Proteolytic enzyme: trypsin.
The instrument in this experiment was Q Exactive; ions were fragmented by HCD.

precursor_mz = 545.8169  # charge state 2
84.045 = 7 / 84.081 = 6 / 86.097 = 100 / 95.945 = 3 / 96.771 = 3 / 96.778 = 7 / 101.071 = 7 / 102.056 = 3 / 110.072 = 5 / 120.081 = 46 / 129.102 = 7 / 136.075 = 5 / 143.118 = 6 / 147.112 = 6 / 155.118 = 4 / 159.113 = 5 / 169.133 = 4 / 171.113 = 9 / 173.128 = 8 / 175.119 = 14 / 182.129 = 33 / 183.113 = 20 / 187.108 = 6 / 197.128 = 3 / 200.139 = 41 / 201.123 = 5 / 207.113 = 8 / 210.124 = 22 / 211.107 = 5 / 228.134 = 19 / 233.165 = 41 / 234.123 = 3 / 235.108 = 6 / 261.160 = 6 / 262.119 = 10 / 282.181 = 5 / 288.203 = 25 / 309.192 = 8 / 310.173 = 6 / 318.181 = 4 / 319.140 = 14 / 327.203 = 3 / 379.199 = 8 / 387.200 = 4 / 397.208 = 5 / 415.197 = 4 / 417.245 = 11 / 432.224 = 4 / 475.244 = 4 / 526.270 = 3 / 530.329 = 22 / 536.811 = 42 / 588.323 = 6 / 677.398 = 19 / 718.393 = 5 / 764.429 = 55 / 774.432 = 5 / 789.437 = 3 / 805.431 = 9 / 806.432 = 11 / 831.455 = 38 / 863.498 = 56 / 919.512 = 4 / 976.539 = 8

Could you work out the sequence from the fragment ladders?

Charge 2+ and m/z 545.8169 put the neutral mass of the precursor at 1089.619 Da.

The y ions, taken from the C-terminus, build up from water plus a proton (19.018):
y1 175.119: +156.101 = R
y2 288.203: +113.084 = L/I
y3 417.245: +129.042 = E
y4 530.329: +113.084 = L/I
y5 677.398: +147.069 = F
y6 764.429: +87.031 = S
y7 863.498: +99.069 = V
Last y ion to MH+: 227.13 = a mass that would fit A + R, or L/I + N, or Q + V

b series, N-terminal residue first, counted from a proton (1.007):
b2 228.134: +227.127 = a mass that would fit A + R, or L/I + N, or Q + V
b3 327.203: +99.069 = V

Together the steps give {227.127}VSFLELR, with each open stretch written as its mass. Mass does not tell L from I, so L stands for either.

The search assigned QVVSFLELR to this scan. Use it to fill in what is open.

The gap of 227.127 is QV, calculated 227.127.
Total: 1089.618 Da calculated, 1089.619 Da from the precursor.

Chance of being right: 0.99
Peaks accounted for: 86.10 imm(L/I), 863.50 y7+, 764.43 y6+, 120.08 imm(F), 536.81 prec-H2O++, 233.17 int FL-CO, 200.14 a2+, 288.20 y2+, 210.12 b2-H2O+, 530.33 y4+, 228.13 b2+, 677.40 y5+, 175.12 y1+, 417.25 y3+, 309.19 b3-H2O+, 207.11 int SF-CO, 101.07 a1+, 84.05 imm(E-H2O), 187.11 int VS, 235.11 int SF, 261.16 int FL, 310.17 b3-NH3+, 211.11 b2-NH3+, 397.21 b4-NH3+, 159.11 int VS-CO, 102.06 imm(E), 327.20 b3+